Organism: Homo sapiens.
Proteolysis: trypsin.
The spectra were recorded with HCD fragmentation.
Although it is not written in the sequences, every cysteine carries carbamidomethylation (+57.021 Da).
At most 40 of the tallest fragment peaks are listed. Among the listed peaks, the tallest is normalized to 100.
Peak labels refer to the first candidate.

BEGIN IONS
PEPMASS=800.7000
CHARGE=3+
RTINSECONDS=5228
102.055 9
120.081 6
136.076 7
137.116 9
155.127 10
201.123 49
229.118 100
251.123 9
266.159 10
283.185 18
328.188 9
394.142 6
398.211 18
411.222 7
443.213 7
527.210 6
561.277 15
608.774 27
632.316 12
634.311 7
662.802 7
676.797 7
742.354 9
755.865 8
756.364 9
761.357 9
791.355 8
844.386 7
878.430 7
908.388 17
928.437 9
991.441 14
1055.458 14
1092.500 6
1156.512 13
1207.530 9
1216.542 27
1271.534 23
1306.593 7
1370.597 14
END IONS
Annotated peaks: 102.055 (imm. E) | 527.210 (b6-H2O) | 608.774 (y11^2) | 844.386 (y15^2) | 928.437 (y17^2) | 991.441 (y9) | 1092.500 (y21^2) | 1216.542 (y11)
Best match: TDDAAAPALETQPQGDEEDIASR 0.60
Precursor neutral mass: 2399.078 Da